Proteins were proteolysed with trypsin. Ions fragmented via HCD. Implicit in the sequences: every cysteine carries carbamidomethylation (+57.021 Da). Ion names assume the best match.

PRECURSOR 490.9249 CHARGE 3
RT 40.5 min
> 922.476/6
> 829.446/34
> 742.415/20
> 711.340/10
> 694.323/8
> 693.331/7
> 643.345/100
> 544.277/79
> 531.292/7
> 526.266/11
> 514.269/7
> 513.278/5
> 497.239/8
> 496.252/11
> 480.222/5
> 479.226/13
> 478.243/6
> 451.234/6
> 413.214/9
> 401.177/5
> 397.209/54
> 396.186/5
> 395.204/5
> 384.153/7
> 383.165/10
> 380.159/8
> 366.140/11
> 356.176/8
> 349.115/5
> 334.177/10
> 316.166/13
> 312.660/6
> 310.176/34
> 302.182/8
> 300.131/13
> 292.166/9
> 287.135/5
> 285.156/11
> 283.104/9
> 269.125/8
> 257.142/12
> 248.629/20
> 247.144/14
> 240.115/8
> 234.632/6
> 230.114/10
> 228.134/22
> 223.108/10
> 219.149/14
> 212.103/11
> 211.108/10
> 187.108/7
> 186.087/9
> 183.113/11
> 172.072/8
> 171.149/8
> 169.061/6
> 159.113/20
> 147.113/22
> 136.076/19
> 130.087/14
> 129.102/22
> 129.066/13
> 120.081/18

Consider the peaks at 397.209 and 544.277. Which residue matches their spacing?
Subtraction gives 147.068, which matches the residue mass of phenylalanine (F) (147.068).

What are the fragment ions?
- 147.113: y1
- 310.176: y2
- 397.209: y3
- 544.277: y4
- 643.345: y5
- 742.415: y6
- 829.446: y7
- 228.134: b2
- 285.156: b3
- 413.214: b4
- 129.102: y1-H2O
- 130.087: y1-NH3
- 292.166: y2-H2O
- 526.266: y4-H2O
- 211.108: b2-NH3
- 395.204: b4-H2O
- 396.186: b4-NH3
- 496.252: b5-H2O
- 497.239: b5-NH3
- 711.340: b7-H2O
- 159.113: internal SV-CO
- 172.072: internal NG
- 186.087: internal GQ
- 187.108: internal SV
- 212.103: internal QT-H2O
- 219.149: internal VF-CO
- 230.114: internal QT
- 247.144: internal VF
- 269.125: internal GQT-H2O
- 287.135: internal GQT
- 300.131: internal NGQ
- 316.166: internal VFS-H2O
- 334.177: internal VFS
- 401.177: internal NGQT
- 120.081: imm F
- 136.076: imm Y

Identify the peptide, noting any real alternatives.
  INGQTQSVVFSYK, 99%